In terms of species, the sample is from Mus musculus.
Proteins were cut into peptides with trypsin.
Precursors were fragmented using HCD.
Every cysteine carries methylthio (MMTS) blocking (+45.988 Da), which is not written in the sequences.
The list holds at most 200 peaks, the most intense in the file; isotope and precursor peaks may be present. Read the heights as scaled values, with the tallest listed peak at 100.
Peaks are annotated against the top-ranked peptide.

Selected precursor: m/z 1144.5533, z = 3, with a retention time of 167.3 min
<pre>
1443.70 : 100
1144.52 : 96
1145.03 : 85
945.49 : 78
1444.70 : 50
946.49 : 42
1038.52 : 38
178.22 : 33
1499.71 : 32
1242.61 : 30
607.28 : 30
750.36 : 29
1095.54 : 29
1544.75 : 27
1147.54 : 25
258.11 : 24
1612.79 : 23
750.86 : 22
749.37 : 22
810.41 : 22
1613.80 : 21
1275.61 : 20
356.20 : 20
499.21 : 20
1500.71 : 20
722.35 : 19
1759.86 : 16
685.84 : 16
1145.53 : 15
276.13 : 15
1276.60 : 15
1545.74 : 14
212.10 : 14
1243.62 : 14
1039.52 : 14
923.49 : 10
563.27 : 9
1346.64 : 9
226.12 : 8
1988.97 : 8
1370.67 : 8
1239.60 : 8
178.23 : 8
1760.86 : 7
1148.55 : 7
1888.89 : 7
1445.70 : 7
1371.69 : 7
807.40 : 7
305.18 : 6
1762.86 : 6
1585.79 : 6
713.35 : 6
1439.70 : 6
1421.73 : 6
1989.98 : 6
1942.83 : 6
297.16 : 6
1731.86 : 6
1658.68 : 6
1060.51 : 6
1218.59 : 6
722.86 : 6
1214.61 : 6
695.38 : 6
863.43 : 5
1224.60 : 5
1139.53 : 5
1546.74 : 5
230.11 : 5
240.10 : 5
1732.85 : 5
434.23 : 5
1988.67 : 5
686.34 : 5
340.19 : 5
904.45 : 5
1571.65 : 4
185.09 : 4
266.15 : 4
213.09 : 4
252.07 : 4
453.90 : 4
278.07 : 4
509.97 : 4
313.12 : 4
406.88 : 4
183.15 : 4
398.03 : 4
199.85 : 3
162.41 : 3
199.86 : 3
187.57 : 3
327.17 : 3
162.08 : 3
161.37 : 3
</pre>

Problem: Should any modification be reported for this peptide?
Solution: No.

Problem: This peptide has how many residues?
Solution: 32 residues long.

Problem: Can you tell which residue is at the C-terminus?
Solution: K (lysine).

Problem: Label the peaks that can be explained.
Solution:
y3 +SAK: 305.18
y4 +E: 434.23
y5 +E: 563.27
y7 +SV: 749.37
y9 +PV: 945.49
y10 +D: 1060.51
y11 +S: 1147.54
y12 +A: 1218.59
y13 +G: 1275.61
y14 +A: 1346.64
y15 +P: 1443.70
y15^2: 722.35
y16 +T: 1544.75
b3 +RAQ: 356.20
b6 +PLE: 695.38
b7 +D: 810.41
b8 +L: 923.49
b9 +D: 1038.52
b10 +G: 1095.54
b11 +F: 1242.61
b12 +Q: 1370.67
b12^2: 685.84
b13 +E: 1499.71
b13^2: 750.36
b14 +L: 1612.79
b15 +F: 1759.86
b17 +QT: 1988.97
y15-18^2: 713.35
b11-18: 1224.60
a11: 1214.61
a15: 1731.86
DP-28 internal: 185.09
QT-18 internal: 212.10
DP internal: 213.09
QP internal: 226.12
QT internal: 230.11
QE-18 internal: 240.10
QE internal: 258.11
FQ internal: 276.13
AQP internal: 297.16
QTP internal: 327.17
PLE internal: 340.19
PAGASD internal: 499.21
b12^2 isotope: 686.34
y15^2 isotope: 722.86
b13^2 isotope: 750.86
y9 isotope: 946.49
b9 isotope: 1039.52
y11 isotope: 1148.55
b11 isotope: 1243.62
y13 isotope: 1276.60
y15 isotope: 1444.70
y15 2nd isotope: 1445.70
b13 isotope: 1500.71
y16 isotope: 1545.74
y16 2nd isotope: 1546.74
b14 isotope: 1613.80
b15 isotope: 1760.86
b17 isotope: 1989.98

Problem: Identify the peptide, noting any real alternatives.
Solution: RAQPLEDLDGFQELFQTPAGASDPVSVEESAK
Confidence in the match: almost certain, 99%

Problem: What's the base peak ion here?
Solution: m/z 1443.70 is y15: the last 15 residues (PAGASDPVSVEESAK), charge 1+.

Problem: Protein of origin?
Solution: Proliferation marker protein Ki-67 (Mki67, E9PVX6), residues 1908 to 1939.